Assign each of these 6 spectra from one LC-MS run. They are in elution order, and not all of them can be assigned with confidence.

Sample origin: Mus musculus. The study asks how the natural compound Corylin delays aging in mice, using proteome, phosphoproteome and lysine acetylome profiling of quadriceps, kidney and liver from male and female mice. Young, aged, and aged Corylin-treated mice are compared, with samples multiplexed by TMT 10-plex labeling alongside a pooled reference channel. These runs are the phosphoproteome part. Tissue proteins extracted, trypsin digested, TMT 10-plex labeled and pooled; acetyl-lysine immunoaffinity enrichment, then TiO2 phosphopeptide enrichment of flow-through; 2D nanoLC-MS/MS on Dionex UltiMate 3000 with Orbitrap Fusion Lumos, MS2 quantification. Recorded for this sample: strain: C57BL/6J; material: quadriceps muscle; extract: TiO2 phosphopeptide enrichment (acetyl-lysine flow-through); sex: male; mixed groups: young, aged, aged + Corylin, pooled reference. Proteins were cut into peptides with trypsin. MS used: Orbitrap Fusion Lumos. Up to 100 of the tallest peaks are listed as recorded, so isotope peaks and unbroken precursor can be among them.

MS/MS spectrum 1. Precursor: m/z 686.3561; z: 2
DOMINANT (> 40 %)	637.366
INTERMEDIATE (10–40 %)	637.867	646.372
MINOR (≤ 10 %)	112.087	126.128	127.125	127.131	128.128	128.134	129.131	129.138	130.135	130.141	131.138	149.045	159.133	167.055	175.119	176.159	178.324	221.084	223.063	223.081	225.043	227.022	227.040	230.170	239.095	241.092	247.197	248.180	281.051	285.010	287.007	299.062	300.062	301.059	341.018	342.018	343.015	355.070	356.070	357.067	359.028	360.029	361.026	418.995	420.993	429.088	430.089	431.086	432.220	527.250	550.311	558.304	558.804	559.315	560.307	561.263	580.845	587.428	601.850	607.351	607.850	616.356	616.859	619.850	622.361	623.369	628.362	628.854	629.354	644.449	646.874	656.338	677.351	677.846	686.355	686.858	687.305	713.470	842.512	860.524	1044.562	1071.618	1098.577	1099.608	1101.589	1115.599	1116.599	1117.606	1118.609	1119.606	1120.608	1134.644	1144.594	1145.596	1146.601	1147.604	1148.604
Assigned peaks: y1 (175.119); y4 (432.220); y5 (561.263); b1 (587.428); b2 (644.449); b3-H3PO4 (713.470); b4-H3PO4 (842.512); b7-H3PO4 (1099.608); b7-H3PO4^2 (550.311); precursor-H3PO4^2 (637.366); precursor-H2O^2 (677.351); precursor^2 (686.355); immonium R-NH3 (112.087); intact tag (230.170); reporter ion (126.128); reporter ion (127.125); reporter ion (127.131); reporter ion (128.128); reporter ion (128.134); reporter ion (129.131); reporter ion (129.138); reporter ion (130.135); reporter ion (130.141); reporter ion (131.138); precursor-H3PO4^2 isotope (637.867); precursor^2 isotope (686.858)
Candidates, best first:
1) [+229.1629]-K[+229.1629]GS[+79.9663]EGAER	0.90

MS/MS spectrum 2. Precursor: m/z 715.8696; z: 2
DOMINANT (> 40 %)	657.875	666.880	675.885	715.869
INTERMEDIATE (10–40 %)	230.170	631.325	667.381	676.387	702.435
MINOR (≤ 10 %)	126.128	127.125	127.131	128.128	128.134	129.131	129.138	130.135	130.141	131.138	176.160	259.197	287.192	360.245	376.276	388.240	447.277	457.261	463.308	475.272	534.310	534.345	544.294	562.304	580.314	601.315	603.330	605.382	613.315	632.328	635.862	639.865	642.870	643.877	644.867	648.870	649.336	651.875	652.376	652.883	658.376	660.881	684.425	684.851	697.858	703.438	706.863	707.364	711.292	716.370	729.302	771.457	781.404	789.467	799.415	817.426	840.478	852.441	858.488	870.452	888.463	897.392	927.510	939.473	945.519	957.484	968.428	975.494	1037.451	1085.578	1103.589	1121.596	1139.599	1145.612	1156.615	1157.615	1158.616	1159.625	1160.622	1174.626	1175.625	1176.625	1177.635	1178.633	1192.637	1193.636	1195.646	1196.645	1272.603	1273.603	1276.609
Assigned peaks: y1 (376.276); y2 (463.308); y3 (534.345); y4 (605.382); y5 (702.435); b1 (287.192); b2 (388.240); b3 (475.272); b4 (562.304); b5 (729.302); b7 (897.392); b8 (968.428); y5-H2O (684.425); y6-H3PO4 (771.457); y7-H3PO4 (858.488); y8-H3PO4 (945.519); b3-H2O (457.261); b4-H2O (544.294); b5-H3PO4 (631.325); b5-H2O (711.292); b7-H3PO4 (799.415); b8-H3PO4 (870.452); b9-H3PO4 (957.484); b9-H2O (1037.451); a1 (259.197); a2 (360.245); a3 (447.277); a4 (534.310); precursor-H3PO4^2 (666.880); precursor-H2O^2 (706.863); precursor^2 (715.869); intact tag (230.170); reporter ion (126.128); reporter ion (127.125); reporter ion (127.131); reporter ion (128.128); reporter ion (128.134); reporter ion (129.131); reporter ion (129.138); reporter ion (130.135); reporter ion (130.141); reporter ion (131.138); b5-H3PO4 isotope (632.328); precursor-H3PO4^2 isotope (667.381); y5 isotope (703.438); precursor-H2O^2 isotope (707.364); precursor^2 isotope (716.370)
Candidates, best first:
1) [+229.1629]-GTSSS[+79.9663]PAASK[+229.1629]	0.85
2) [+229.1629]-GTSS[+79.9663]SPAASK[+229.1629]	0.15
Localization is not certain.

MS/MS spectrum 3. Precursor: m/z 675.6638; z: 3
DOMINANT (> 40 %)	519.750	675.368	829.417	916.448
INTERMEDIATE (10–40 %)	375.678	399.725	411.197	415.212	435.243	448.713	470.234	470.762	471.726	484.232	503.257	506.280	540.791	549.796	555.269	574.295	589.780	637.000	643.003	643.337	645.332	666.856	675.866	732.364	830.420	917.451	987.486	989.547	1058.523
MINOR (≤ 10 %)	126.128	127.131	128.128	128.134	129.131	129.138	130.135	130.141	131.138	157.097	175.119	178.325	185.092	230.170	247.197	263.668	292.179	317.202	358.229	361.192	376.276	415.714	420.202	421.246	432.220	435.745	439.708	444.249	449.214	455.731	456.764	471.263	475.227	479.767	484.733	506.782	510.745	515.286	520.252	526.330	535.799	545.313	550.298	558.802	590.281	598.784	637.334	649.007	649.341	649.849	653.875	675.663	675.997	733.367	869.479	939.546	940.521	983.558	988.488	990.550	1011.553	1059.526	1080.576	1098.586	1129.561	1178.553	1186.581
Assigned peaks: y1 (175.119); y4 (432.220); y5 (503.257); y6 (574.295); y7 (645.332); y8 (732.364); y9 (829.417); y9^2 (415.212); y10 (916.448); y11 (987.486); y12 (1058.523); y13 (1129.561); y14 (1186.581); b6^2 (420.202); b7^2 (448.713); b8^2 (484.232); b9^2 (519.750); b10^2 (555.269); b11^2 (598.784); b3-H3PO4 (526.330); b3-H3PO4^2 (263.668); b4-H3PO4^2 (292.179); b5-H2O^2 (375.678); b6-H2O^2 (411.197); b7-H3PO4^2 (399.725); b7-H2O^2 (439.708); b8-H3PO4 (869.479); b8-H3PO4^2 (435.243); b8-H2O^2 (475.227); b9-H3PO4 (940.521); b9-H3PO4^2 (470.762); b9-H2O^2 (510.745); b10-H3PO4 (1011.553); b10-H3PO4^2 (506.280); b11-H3PO4 (1098.586); b11-H2O (1178.553); b11-H3PO4^2 (549.796); b11-H2O^2 (589.780); precursor-H3PO4^3 (643.003); precursor^3 (675.663); int SP-CO (157.097); int SP (185.092); intact tag (230.170); reporter ion (126.128); reporter ion (127.131); reporter ion (128.128); reporter ion (128.134); reporter ion (129.131); reporter ion (129.138); reporter ion (130.135); reporter ion (130.141); reporter ion (131.138); y9^2 isotope (415.714); b8-H3PO4^2 isotope (435.745); b7^2 isotope (449.214); b9-H3PO4^2 isotope (471.263); b8^2 isotope (484.733); b10-H3PO4^2 isotope (506.782); b9^2 isotope (520.252); b11-H3PO4^2 isotope (550.298); b11-H2O^2 isotope (590.281); precursor-H3PO4^3 isotope (643.337); precursor^3 isotope (675.997); y8 isotope (733.367); y9 isotope (830.420); y10 isotope (917.451); y11 isotope (988.488); y12 isotope (1059.526)
Candidates, best first:
1) [+229.1629]-RAS[+79.9663]GSAGAAASPSAAAAGER	0.99

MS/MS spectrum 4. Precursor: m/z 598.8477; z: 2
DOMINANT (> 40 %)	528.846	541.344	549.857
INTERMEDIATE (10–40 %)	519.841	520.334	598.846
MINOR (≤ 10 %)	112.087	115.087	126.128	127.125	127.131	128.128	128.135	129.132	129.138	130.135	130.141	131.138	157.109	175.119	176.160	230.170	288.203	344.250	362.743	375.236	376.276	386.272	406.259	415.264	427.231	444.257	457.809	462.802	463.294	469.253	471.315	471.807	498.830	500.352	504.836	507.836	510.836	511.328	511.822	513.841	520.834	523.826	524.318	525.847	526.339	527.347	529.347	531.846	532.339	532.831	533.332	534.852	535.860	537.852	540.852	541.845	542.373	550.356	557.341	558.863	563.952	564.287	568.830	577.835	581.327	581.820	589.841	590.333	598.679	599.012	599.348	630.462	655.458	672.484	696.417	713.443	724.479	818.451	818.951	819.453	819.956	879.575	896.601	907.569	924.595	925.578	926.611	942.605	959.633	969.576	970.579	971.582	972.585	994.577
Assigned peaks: y1 (175.119); y2 (288.203); y3 (375.236); b1 (386.272); b2 (542.373); b3 (655.458); y1-H2O (157.109); y4-H3PO4 (444.257); y5-H3PO4 (557.341); y6-H3PO4 (713.443); b4-H3PO4 (724.479); b4-H3PO4^2 (362.743); b5-H3PO4^2 (406.259); b6-H3PO4 (924.595); b6-H3PO4^2 (462.802); precursor-H3PO4^2 (549.857); precursor-H2O^2 (589.841); precursor-NH3^2 (590.333); precursor^2 (598.846); immonium R-NH3 (112.087); intact tag (230.170); reporter ion (126.128); reporter ion (127.125); reporter ion (127.131); reporter ion (128.128); reporter ion (128.135); reporter ion (129.132); reporter ion (129.138); reporter ion (130.135); reporter ion (130.141); reporter ion (131.138); precursor-H3PO4^2 isotope (550.356); precursor^2 isotope (599.348)
Candidates, best first:
1) [+229.1629]-RRLS[+79.9663]SLR	0.95

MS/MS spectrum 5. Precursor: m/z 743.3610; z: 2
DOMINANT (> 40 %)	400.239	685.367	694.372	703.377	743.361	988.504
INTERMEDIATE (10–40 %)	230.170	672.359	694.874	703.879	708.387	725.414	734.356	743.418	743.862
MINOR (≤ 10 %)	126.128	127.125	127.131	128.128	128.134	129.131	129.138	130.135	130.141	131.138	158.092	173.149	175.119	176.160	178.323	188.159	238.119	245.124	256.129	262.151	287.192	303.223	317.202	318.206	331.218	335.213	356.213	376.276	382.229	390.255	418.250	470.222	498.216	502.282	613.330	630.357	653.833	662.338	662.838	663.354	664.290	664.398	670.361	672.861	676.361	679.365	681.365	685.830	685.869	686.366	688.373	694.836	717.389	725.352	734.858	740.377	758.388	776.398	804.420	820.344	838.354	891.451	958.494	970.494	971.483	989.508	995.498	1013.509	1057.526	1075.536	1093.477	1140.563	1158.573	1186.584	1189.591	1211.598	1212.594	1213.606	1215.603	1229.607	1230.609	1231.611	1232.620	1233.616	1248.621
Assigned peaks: y1 (175.119); y2 (262.151); y6 (630.357); y7 (717.389); y8 (804.420); y9 (891.451); y10 (988.504); b1 (331.218); b2 (498.216); y1-NH3 (158.092); y2-NH3 (245.124); y6-NH3 (613.330); y10-H2O (970.494); y10-NH3 (971.483); y11-H3PO4 (1057.526); b2-H3PO4 (400.239); b4-H2O (664.290); b6-H3PO4 (758.388); b6-H2O (838.354); b9-H3PO4 (1013.509); b9-H2O (1093.477); a1 (303.223); a2 (470.222); precursor-H3PO4^2 (694.372); precursor-H2O^2 (734.356); precursor^2 (743.361); int SPA-H2O (238.119); int SPA (256.129); intact tag (230.170); reporter ion (126.128); reporter ion (127.125); reporter ion (127.131); reporter ion (128.128); reporter ion (128.134); reporter ion (129.131); reporter ion (129.138); reporter ion (130.135); reporter ion (130.141); reporter ion (131.138); precursor-H3PO4^2 isotope (694.874); precursor-H2O^2 isotope (734.858); precursor^2 isotope (743.862); y10 isotope (989.508)
Candidates, best first:
1) [+229.1629]-TS[+79.9663]PSSSPASLSR	0.99

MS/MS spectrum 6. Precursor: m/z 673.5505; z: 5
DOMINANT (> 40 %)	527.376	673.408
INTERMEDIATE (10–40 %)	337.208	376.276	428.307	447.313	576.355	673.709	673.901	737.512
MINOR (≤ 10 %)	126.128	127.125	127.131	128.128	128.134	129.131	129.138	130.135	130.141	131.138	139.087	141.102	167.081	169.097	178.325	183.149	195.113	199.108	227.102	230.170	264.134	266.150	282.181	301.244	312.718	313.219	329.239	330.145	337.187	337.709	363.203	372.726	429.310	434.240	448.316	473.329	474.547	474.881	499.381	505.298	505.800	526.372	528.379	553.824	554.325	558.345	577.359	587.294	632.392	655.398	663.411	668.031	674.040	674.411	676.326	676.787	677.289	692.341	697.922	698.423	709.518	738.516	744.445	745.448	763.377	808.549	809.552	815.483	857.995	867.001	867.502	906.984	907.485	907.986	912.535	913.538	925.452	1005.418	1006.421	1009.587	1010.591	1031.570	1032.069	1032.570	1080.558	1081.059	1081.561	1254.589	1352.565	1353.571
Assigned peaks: y1 (376.276); y2 (447.313); y3 (576.355); y4^2 (337.208); y5 (744.445); y5^2 (372.726); y6 (815.483); y7 (912.535); y8 (1009.587); y8^2 (505.298); y9^2 (553.824); b1 (329.239); b2 (428.307); b3 (527.376); b5 (737.512); b6 (808.549); b10^2 (663.411); y3-H2O (558.345); y4-H2O (655.398); b11-H3PO4^2 (697.922); b15-H3PO4^2 (867.001); b15-H2O^2 (906.984); b18-H3PO4^2 (1080.558); a1 (301.244); a3 (499.381); a5 (709.518); int AP-CO (141.102); int AP (169.097); int PP (195.113); int PT (199.108); int PE (227.102); int PPA (266.150); int PIA (282.181); int PPAA (337.187); int PPPA (363.203); int PPPAA (434.240); intact tag (230.170); reporter ion (126.128); reporter ion (127.125); reporter ion (127.131); reporter ion (128.128); reporter ion (128.134); reporter ion (129.131); reporter ion (129.138); reporter ion (130.135); reporter ion (130.141); reporter ion (131.138); y4^2 isotope (337.709); b2 isotope (429.310); y2 isotope (448.316); y8^2 isotope (505.800); b3 isotope (528.379); y9^2 isotope (554.325); y3 isotope (577.359); b11-H3PO4^2 isotope (698.423); b5 isotope (738.516); y5 isotope (745.448); b6 isotope (809.552); b15-H3PO4^2 isotope (867.502); b15-H2O^2 isotope (907.485); b15-H2O^2 2nd isotope (907.986); y7 isotope (913.538); y8 isotope (1010.591); b18-H3PO4^2 isotope (1081.059); b18-H3PO4^2 2nd isotope (1081.561)
Candidates, best first:
1) [+229.1629]-VVVPIAPTYRS[+79.9663]PGPSPYS[+79.9663]PPPAAPEAK[+229.1629]	0.60
2) [+229.1629]-VVVPIAPTYRS[+79.9663]PGPS[+79.9663]PYSPPPAAPEAK[+229.1629]	0.20
3) [+229.1629]-VVVPIAPTYRS[+79.9663]PGPSPY[+79.9663]SPPPAAPEAK[+229.1629]	0.15
Localization is not certain.